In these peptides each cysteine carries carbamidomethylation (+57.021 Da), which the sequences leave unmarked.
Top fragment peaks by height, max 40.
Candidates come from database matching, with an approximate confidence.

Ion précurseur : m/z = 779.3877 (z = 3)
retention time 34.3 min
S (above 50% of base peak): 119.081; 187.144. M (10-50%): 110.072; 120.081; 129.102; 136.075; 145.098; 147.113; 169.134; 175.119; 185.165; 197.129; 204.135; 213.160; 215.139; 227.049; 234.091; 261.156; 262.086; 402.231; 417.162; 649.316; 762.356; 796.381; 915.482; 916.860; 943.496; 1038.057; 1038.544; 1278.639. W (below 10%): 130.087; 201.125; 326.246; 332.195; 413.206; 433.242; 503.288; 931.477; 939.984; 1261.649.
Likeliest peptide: TCPVESLSAINQVEALNNLNK and a sodium ion in place of a proton (+21.982 Da), position not fixed by the fragments
Chance of being right: 0.40
Observed mass: 2335.141 Da
Explained peaks: 262.086 is b2; 147.113 is y1; 129.102 is y1-H2O; 234.091 is a2; 261.156 is y2; 1278.639 is y11; 931.477 is y17-NH3²⁺; 130.087 is y1-NH3; 939.984 is y17²⁺

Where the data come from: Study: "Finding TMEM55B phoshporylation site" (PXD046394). Source species: Homo sapiens. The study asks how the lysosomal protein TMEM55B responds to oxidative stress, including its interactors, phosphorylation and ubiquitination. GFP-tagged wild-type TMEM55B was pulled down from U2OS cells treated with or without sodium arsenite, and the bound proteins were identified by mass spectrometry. Recorded for this sample: strain: U2OS; material: cells; genotype: TMEM55B wild type-GFP expression (adenovirus); extract: GFP pull-down, gel band, chymotrypsin digest. The peptide ions were fragmented by HCD; the mass spectrometer was Orbitrap Fusion Lumos.